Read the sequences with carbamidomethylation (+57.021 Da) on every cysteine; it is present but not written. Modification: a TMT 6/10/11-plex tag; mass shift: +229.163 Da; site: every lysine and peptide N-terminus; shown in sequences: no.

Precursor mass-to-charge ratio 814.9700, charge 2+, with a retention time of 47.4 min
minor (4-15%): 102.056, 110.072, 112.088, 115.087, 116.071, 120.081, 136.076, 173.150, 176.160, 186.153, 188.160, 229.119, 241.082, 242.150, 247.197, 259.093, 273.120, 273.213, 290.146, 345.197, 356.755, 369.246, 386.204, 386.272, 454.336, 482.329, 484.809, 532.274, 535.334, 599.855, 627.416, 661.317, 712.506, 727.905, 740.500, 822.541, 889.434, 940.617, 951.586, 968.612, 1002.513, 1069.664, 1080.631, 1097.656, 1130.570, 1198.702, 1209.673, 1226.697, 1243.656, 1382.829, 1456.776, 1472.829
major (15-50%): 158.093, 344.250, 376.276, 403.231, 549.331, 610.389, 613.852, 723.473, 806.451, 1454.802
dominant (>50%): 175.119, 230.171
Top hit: RIQLVEEELDR
Match confidence: 0.90
Formula: C67[13C]4H122N19[15N]O23
Monoisotopic mass: 1627.9096 Da
Precursor error: +9.7 ppm
Intensity explained: 78%
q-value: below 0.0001
Measured neutral mass: 1627.925 Da
Annotated peaks:
102.056 → imm. E
112.088 → imm. R-NH3
158.093 → y1-NH3
175.119 → y1
229.119 → internal VE
230.171 → whole tag
241.082 → internal EE-H2O
242.150 → internal IQ
259.093 → internal EE
273.120 → y2-NH3
290.146 → y2
386.204 → y3-NH3
386.272 → b1
403.231 → y3
482.329 → b2-NH3
484.809 → b6²⁺
532.274 → y4
549.331 → b7²⁺
610.389 → b3-NH3
613.852 → b8²⁺
627.416 → b3
661.317 → y5
712.506 → a4
723.473 → b4-NH3
727.905 → b10²⁺
740.500 → b4
806.451 → prec-NH3²⁺
822.541 → b5-NH3
889.434 → y7
940.617 → a6
951.586 → b6-NH3
968.612 → b6
1002.513 → y8
1069.664 → a7
1080.631 → b7-NH3
1097.656 → b7
1130.570 → y9
1198.702 → a8
1209.673 → b8-NH3
1226.697 → b8
1243.656 → y10
1454.802 → b10

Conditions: Source organism: Mus musculus. Sample details: material: skeletal muscle. The digest was prepared with trypsin. Mass spectrometer used: Q Exactive HF.